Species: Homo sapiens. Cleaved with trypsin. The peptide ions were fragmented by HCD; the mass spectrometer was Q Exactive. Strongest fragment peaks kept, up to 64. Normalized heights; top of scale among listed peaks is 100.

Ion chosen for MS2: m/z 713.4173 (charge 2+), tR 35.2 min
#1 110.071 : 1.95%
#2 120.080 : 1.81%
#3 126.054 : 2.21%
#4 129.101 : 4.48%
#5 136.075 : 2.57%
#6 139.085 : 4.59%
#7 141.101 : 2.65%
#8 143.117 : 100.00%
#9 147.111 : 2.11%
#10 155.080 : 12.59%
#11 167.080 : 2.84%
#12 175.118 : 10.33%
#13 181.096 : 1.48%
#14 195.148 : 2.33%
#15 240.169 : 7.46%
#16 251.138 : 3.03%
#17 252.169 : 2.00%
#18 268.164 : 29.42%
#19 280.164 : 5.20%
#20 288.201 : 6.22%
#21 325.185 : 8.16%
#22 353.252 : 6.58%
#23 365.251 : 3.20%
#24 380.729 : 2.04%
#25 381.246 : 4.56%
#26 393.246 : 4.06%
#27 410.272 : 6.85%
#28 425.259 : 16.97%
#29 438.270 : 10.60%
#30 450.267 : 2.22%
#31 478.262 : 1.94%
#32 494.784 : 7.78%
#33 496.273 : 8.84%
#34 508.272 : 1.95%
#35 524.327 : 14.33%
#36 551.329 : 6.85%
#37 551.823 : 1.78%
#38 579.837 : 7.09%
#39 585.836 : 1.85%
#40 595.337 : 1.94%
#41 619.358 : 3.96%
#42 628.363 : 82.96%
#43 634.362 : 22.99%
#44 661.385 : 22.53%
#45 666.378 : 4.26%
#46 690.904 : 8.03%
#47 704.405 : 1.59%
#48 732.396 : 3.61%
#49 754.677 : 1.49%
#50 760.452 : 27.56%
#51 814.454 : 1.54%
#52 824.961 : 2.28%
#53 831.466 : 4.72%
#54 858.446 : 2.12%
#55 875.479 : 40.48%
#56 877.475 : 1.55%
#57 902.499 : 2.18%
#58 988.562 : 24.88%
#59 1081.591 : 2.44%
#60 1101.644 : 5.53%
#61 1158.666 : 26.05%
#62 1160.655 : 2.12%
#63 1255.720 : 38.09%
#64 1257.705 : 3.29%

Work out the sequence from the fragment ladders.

The precursor at m/z 713.4173, charge 2+, has a neutral mass of 1424.820 Da.

We read the y series from the C-terminus, starting from water plus a proton (19.018):
y1 175.118: +156.100 = R
y2 288.201: +113.083 = L/I
y3 425.259: +137.058 = H
y4 524.327: +99.068 = V
y5 661.385: +137.058 = H
y6 760.452: +99.067 = V
y7 875.479: +115.027 = D
y8 988.562: +113.083 = L/I
y9 1101.644: +113.082 = L/I
y10 1158.666: +57.022 = G
y11 1255.720: +97.054 = P
Remainder from the last y ion to MH+: 170.11 = L/I with the terminal +57.02

Reading from the N-terminal end, the b series starts at a proton (1.007):
b 268.164: +267.157 = a gap that this step does not resolve
b 325.185: +57.021 = G
b 438.270: +113.085 = L/I
b 666.378: +228.108 = possibly D + L/I, or E + V, or M + P
b 902.499: +236.121 = possibly H + V

The matched sequence, [Carbamidomethyl]-LPGLIDVHVHLR, has a theoretical mass of 1424.825 Da. These steps cannot tell L from I.

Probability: 85%
Matched peaks: 175.118 is y1 +R, 288.201 is y2 +L, 425.259 is y3 +H, 524.327 is y4 +V, 661.385 is y5 +H, 760.452 is y6 +V, 380.729 is y6 2+, 875.479 is y7 +D, 988.562 is y8 +I, 494.784 is y8 2+, 1101.644 is y9 +L, 551.329 is y9 2+, 1158.666 is y10 +G, 579.837 is y10 2+, 1255.720 is y11 +P, 628.363 is y11 2+, 268.164 is b2 +[Carbamidomethyl]-LP, 325.185 is b3 +G, 438.270 is b4 +L, 666.378 is b6 +ID, 902.499 is b8 +VH, 858.446 is y7-NH3, 619.358 is y11-H2O 2+, 143.117 is a1, 240.169 is a2, 410.272 is a4, 704.405 is prec-H2O 2+, 155.080 is internal-PG, 381.246 is internal-PGLI, 496.273 is internal-PGLID, 595.337 is internal-PGLIDV, 110.071 is imm. H